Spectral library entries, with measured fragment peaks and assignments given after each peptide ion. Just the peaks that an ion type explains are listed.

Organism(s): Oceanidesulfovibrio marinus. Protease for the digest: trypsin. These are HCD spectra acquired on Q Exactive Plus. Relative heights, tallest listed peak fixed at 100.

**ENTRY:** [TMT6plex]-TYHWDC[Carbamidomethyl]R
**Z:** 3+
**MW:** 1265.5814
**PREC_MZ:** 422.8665
mass | I | ion
--- | --- | ---
110.07 | 100 | H immonium
112.09 | 9 | R-NH3 immonium
136.08 | 8 | Y immonium
158.09 | 7 | y1-NH3
159.09 | 40 | W immonium
175.12 | 22 | y1
230.17 | 21 | tag ion
303.22 | 4 | a1
310.12 | 10 | y4-NH3 2+
316.17 | 5 | b3 2+
318.12 | 6 | y2-NH3
331.22 | 26 | b1
335.15 | 68 | y2
387.16 | 4 | y5 2+
450.18 | 17 | y3
466.28 | 11 | a2
466.73 | 6 | b5 2+
476.27 | 5 | b2-H2O
494.28 | 53 | b2
603.34 | 9 | a3
631.34 | 13 | b3
636.26 | 25 | y4
Match confidence: 99%

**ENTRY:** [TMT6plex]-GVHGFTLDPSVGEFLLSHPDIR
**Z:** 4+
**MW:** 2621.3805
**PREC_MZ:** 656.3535
mass | I | ion
--- | --- | ---
102.06 | 12 | E immonium
110.07 | 20 | H immonium
120.08 | 34 | F immonium
175.12 | 13 | y1
185.09 | 13 | int. PS
215.14 | 16 | int. TL
262.16 | 30 | b3 2+
288.20 | 100 | y2
290.67 | 51 | b4 2+
364.21 | 28 | b5 2+
386.26 | 19 | b2
405.73 | 67 | b6-H2O 2+
414.73 | 31 | b6 2+
500.28 | 30 | y4
523.32 | 15 | b3
528.79 | 57 | b8 2+
580.34 | 14 | b4
611.82 | 12 | b10-H2O 2+
620.83 | 9 | b10 2+
637.34 | 15 | y5
724.37 | 35 | y6
763.39 | 9 | b13 2+
783.92 | 17 | y14 2+
837.46 | 23 | y7
950.54 | 11 | y8
1056.57 | 18 | b8
1283.67 | 10 | y11
Match confidence: 99%